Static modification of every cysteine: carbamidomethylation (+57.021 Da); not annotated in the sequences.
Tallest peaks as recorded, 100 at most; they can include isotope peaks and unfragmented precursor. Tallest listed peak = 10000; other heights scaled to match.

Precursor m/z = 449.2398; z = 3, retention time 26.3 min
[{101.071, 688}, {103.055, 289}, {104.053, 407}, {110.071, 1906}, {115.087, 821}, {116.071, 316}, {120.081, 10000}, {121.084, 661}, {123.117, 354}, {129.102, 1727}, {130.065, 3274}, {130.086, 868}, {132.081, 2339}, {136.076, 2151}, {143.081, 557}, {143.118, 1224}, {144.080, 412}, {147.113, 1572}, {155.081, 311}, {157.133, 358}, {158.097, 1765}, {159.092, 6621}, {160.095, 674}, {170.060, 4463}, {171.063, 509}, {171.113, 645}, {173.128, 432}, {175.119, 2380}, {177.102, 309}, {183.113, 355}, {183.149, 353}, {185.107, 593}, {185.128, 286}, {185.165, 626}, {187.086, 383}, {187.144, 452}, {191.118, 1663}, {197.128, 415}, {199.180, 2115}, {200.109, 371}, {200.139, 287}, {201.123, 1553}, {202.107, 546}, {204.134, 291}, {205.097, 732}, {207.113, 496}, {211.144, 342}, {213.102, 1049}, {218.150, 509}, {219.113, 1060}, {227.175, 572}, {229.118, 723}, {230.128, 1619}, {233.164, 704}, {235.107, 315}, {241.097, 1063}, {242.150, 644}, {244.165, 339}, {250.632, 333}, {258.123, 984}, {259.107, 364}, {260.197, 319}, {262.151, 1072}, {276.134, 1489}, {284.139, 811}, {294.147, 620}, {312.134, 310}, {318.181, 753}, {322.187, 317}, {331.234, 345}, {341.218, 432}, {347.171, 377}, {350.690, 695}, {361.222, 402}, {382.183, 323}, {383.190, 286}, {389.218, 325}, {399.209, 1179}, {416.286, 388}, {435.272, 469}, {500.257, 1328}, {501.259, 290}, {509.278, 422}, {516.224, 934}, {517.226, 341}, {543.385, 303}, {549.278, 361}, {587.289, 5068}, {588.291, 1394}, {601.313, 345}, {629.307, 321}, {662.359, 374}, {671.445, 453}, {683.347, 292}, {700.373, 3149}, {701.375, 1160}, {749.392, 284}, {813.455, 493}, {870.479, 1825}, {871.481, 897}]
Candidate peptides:
  WAAFGLLSTHSR (0.99)
PTMs: none | Precursor error: +2.7 ppm | Bond coverage: 10 of 11 | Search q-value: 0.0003 | Precursor neutral mass: 1344.698 Da
Identified fragments: y(1) at 175.119, y(2) at 262.151, y(3) at 399.209, y(3)++ at 200.109, y(4) at 500.257, y(4)++ at 250.632, y(5) at 587.289, y(5)++ at 294.147, y(6) at 700.373, y(6)++ at 350.690, y(7) at 813.455, y(8) at 870.479, y(9)++ at 509.278, b(2) at 258.123, y(3)-NH3 at 382.183, y(6)-NH3 at 683.347, a(2) at 230.128, int AA-CO at 115.087, int AA at 143.081, int GL-CO at 143.118, int GL at 171.113, int LS-CO at 173.128, int FG-CO at 177.102, int LS-H2O at 183.113, int AF-CO at 191.118, int LL-CO at 199.180, int LS at 201.123, int FG at 205.097, int AF at 219.113, int LL at 227.175, int AFG at 276.134, int FGL at 318.181, int AAFG at 347.171, int AFGL at 389.218, Imm-H at 110.071, Imm-F at 120.081, Imm-W at 159.092, Imm-F isotope at 121.084, Imm-W isotope at 160.095, y(4) isotope at 501.259, y(5) isotope at 588.291, y(6) isotope at 701.375, y(8) isotope at 871.481

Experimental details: Protease used: trypsin. Peptides were fragmented with HCD and the spectra were recorded on Q Exactive.